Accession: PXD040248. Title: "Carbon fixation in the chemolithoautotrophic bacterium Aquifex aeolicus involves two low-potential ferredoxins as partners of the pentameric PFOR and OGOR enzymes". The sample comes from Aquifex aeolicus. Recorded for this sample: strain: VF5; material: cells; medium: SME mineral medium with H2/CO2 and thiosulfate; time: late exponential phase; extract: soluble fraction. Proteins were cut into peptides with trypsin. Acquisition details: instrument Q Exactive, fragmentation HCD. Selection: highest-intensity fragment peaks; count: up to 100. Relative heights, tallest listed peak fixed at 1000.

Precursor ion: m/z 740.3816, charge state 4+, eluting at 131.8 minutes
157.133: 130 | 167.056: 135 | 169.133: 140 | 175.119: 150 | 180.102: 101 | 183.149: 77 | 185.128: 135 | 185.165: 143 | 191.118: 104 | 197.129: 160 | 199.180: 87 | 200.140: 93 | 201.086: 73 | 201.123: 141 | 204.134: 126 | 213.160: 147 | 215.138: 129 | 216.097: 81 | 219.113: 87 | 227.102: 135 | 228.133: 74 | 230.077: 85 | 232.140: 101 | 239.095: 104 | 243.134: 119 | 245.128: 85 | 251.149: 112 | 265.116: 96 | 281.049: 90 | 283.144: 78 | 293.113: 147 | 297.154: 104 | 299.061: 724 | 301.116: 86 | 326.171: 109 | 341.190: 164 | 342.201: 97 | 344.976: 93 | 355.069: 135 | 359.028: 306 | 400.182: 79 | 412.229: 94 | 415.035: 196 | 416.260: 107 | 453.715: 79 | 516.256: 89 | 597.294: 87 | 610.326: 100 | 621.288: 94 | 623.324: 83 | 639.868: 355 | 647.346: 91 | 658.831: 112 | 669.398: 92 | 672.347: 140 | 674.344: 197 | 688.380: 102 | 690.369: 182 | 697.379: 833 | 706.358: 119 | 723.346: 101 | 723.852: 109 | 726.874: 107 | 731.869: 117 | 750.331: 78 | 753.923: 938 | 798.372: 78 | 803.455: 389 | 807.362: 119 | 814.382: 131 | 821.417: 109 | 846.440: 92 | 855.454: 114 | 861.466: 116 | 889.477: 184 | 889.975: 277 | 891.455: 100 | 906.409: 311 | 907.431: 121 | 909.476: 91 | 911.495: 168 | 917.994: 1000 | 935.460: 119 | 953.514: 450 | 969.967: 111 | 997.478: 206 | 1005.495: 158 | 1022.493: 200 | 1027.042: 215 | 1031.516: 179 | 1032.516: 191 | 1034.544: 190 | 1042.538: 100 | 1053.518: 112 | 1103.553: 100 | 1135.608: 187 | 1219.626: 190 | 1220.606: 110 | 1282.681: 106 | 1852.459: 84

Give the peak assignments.
y(2): 204.134
y(3): 341.190
y(4): 412.229
y(13)++: 639.868
y(14)++: 697.379
y(15)++: 753.923
y(16)++: 803.455
y(18)++: 889.477
y(19)++: 917.994
y(20)++: 953.514
y(21)++: 1027.042
b(2): 293.113
b(5): 621.288
b(6): 750.331
b(7): 807.362
b(8): 906.409
y(14)-H2O++: 688.380
y(19)-NH3++: 909.476
a(2): 265.116
int(GGD): 230.077
int(AGGD): 301.116
y(18)++ 13C: 889.975

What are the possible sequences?
YETNLEGVFAGGDVIN(+0.98)GGDRVVVALAHGK, probability 99%

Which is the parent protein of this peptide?
Glutamate synthase small subunit gltD (gltD, O67845), residues 430 to 458.

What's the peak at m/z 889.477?
The m/z 889.477 peak is y(18)++, meaning the last 18 residues (GDVINGGDRVVVALAHGK), charge 2+.

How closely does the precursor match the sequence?
Compared with the calculated m/z (740.3794), the error amounts to +3.0 ppm.

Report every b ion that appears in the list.
b2, b5, b6, b7 and b8.